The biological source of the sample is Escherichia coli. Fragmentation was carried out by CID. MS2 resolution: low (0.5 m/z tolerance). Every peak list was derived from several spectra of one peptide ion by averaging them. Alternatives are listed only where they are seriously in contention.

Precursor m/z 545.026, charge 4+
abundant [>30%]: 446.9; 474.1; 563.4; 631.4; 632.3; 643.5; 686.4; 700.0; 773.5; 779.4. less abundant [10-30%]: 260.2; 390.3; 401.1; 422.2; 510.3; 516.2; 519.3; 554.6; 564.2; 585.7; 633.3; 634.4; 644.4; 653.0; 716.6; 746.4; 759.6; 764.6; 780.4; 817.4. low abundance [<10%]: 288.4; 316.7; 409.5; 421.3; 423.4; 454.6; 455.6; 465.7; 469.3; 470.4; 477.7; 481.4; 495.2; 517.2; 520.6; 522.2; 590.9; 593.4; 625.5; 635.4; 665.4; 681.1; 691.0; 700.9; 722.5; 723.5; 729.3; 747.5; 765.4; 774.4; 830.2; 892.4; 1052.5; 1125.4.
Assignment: HNVAPIFIC(cam)PPNADDDLLR (almost certain)
PTMs: carbamidomethylation on C9
Molecular formula: C96H149N27O29S
Backbone bonds with an ion: 10 of 18
From protein: Tryptophan synthase alpha chain (trpA, P0A877)
Position in protein: 146-164
Taxon: Escherichia coli
Matched peaks: 260.2 b5(2+) | 390.3 b7(2+) | 422.2 b4 | 423.4 b4 13C | 446.9 b8(2+) | 516.2 y4 | 517.2 y4 13C | 519.3 b5 | 563.4 y10(2+) | 631.4 y5 | 632.3 b6 | 633.3 b6 13C | 634.4 y11-H2O(2+) | 643.5 y11(2+) | 681.1 b12(2+) | 691.0 y12-H2O(2+) | 700.0 y12(2+) | 716.6 b13(2+) | 729.3 y6-NH3 | 746.4 y6 | 747.5 y6 13C | 773.5 y13(2+) | 779.4 b7 | 780.4 b7 13C | 817.4 y7 | 892.4 b8 | 1052.5 b9 | 1125.4 y10